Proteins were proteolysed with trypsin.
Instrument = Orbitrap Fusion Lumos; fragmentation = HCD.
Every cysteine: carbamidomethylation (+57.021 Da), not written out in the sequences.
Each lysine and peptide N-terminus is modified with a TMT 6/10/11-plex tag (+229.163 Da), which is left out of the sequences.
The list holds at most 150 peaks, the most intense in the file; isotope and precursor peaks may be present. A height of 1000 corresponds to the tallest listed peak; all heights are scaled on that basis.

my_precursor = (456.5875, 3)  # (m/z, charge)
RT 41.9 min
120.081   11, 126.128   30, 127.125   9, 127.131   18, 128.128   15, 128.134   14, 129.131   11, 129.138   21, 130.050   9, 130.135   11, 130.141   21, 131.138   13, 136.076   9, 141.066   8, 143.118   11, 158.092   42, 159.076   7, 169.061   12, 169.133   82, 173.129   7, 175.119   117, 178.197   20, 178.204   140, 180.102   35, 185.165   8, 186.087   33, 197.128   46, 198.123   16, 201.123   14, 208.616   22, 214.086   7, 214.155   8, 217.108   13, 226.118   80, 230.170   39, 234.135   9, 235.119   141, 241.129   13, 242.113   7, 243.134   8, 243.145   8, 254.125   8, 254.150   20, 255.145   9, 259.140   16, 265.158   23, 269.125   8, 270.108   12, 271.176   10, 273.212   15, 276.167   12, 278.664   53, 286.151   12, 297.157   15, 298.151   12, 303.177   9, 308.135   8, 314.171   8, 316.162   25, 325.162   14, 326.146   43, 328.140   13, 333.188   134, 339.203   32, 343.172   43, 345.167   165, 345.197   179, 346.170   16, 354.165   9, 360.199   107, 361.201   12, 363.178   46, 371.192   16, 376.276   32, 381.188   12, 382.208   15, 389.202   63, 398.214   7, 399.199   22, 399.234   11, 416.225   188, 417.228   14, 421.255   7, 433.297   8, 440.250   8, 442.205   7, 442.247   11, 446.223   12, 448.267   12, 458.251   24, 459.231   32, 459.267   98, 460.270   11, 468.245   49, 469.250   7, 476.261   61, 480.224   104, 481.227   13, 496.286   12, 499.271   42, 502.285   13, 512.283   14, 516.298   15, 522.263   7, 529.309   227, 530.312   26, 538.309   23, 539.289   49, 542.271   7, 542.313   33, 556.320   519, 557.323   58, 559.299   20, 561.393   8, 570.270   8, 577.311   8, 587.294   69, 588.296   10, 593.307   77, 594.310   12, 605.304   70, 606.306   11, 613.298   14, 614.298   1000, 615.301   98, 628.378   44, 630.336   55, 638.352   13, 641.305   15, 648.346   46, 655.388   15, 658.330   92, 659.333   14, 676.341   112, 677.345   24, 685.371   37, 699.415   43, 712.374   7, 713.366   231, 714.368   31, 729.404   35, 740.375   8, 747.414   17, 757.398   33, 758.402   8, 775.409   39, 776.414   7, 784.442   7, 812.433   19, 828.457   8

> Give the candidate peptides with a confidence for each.
1) DPGDVVPVGQR (confidence 0.99)

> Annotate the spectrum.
[(126.128, "reporter ion"), (127.125, "reporter ion"), (127.131, "reporter ion"), (128.128, "reporter ion"), (128.134, "reporter ion"), (129.131, "reporter ion"), (129.138, "reporter ion"), (130.135, "reporter ion"), (130.141, "reporter ion"), (131.138, "reporter ion"), (158.092, "y1-NH3+"), (169.133, "VP-CO internal"), (175.119, "y1+"), (186.087, "GQ internal"), (197.128, "VP internal"), (230.170, "whole tag"), (254.150, "PVG internal"), (270.108, "PGD internal"), (278.664, "y5++"), (286.151, "y2-NH3+"), (303.177, "y2+"), (314.171, "DVV internal"), (343.172, "y3-NH3+"), (345.197, "b1+"), (360.199, "y3+"), (361.201, "y3+ iso1"), (371.192, "GDVV internal"), (382.208, "PVGQ internal"), (442.247, "b2+"), (459.267, "y4+"), (460.270, "y4+ iso1"), (468.245, "PGDVV internal"), (469.250, "PGDVV internal iso1"), (499.271, "b3+"), (512.283, "y10++"), (539.289, "y5-NH3+"), (556.320, "y5+"), (557.323, "y5+ iso1"), (614.298, "b4+"), (615.301, "b4+ iso1"), (655.388, "y6+"), (685.371, "a5+"), (713.366, "b5+"), (714.368, "b5+ iso1"), (784.442, "a6+"), (812.433, "b6+")]

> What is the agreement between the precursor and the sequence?
The error is -0.1 ppm relative to the theoretical m/z of 456.5875.

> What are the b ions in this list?
b1, b2, b3, b4, b5 and b6.

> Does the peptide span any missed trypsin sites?
Count: 0.

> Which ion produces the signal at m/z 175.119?
The m/z 175.119 peak is y1+, meaning the last residue (R), charge 1+.